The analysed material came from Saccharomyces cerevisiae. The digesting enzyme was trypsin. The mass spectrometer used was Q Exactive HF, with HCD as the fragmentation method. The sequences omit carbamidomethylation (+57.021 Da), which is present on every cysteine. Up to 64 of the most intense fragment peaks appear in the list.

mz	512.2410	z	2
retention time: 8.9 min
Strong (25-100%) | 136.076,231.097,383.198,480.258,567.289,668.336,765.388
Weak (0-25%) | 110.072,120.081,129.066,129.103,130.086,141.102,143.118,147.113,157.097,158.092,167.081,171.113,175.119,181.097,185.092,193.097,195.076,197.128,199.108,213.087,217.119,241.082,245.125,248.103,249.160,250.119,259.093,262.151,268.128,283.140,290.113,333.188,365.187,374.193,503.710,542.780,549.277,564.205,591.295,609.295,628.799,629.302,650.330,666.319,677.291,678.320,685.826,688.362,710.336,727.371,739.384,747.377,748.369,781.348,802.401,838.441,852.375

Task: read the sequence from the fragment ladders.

Taking the precursor at m/z 512.2410 with its charge of 2+, we get a neutral mass of 1022.467 Da.

y ions, from the C-terminus, starting at water plus a proton (19.018):
y1 175.119: +156.101 = R
y2 262.151: +87.032 = S
y3 333.188: +71.037 = A
y4 480.258: +147.070 = F
y5 567.289: +87.031 = S
y6 668.336: +101.047 = T
y7 765.388: +97.052 = P
The gap from the last y ion to the whole peptide (MH+) is 258.09, which corresponds to a gap consistent with E + E

The steps fix [258.09 Da]PTSFASR, where a mass stands for residues that they leave open.

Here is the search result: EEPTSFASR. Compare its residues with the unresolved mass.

Gap 258.09 -> EE (258.085)
The whole peptide comes to 1022.467 Da, against 1022.467 measured.

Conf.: confident
Explained peaks: y1 175.119 | y2 262.151 | y3 333.188 | y4 480.258 | y5 567.289 | y6 668.336 | y7 765.388 | y7(2+) 383.198 | b2 259.093 | y1-NH3 158.092 | y2-NH3 245.125 | y5-H2O 549.277 | y6-H2O 650.330 | y7-H2O 747.377 | y7-NH3 748.369 | y7-H2O(2+) 374.193 | b2-H2O 241.082 | a2 231.097 | int PT-CO 171.113 | int PT-H2O 181.097 | int PT 199.108 | immonium F 120.081